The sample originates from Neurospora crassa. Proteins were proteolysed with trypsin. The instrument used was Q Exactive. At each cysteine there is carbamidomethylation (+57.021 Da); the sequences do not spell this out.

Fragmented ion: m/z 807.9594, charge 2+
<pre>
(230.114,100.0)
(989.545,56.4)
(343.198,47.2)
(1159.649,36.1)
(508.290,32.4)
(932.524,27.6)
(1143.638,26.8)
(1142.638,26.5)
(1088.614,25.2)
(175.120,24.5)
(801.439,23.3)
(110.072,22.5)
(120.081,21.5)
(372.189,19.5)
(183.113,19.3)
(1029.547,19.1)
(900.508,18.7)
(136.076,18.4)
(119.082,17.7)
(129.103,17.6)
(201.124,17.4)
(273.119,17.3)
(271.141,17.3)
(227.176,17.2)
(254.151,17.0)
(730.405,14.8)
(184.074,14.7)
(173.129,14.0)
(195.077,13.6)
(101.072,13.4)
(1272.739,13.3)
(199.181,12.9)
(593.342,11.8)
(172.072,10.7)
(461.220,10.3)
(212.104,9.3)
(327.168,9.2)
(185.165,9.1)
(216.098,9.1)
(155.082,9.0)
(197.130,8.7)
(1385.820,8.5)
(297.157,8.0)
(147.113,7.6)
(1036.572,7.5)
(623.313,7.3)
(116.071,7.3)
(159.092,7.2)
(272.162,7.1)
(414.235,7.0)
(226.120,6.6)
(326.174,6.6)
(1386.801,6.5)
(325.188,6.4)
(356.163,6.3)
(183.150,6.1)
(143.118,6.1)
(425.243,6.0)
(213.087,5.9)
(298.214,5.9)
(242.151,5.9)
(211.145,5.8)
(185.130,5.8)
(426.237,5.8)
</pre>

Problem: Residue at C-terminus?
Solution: Arginine, written R.

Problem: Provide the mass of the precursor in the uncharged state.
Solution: Take the m/z, subtract 1.00728, multiply what remains by 2, and you get 1613.904 Da.

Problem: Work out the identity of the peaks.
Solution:
175.120	y1 +R
508.290	y4 +LYG
623.313	y5 +D
932.524	y8 +PVI
989.545	y9 +G
1088.614	y10 +V
1159.649	y11 +A
1272.739	y12 +I
1385.820	y13 +L
230.114	b2 +TQ
343.198	b3 +L
212.104	b2-H2O
213.087	b2-NH3
325.188	b3-H2O
326.174	b3-NH3
155.082	int GP
185.130	int IA
197.130	int PV
199.181	int LI-CO
227.176	int LI
242.151	int QL
254.151	int VGP
298.214	int LIA
425.243	int PVID
101.072	imm. Q
136.076	imm. Y

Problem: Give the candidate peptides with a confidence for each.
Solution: {"TQLIAVGPVIDLYGR": "good, 90%"}

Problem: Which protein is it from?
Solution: alpha-1,3-glucan synthase (NCU08132, Q7S4J9), residues 1500 to 1514.

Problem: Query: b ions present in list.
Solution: b2 and b3.

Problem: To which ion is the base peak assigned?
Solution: Ion: b2. m/z: 230.114. Corresponds to the first 2 residues (TQ), charge 1+.

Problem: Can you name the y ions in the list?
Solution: y1, y4, y5, y8, y9, y10, y11, y12 and y13.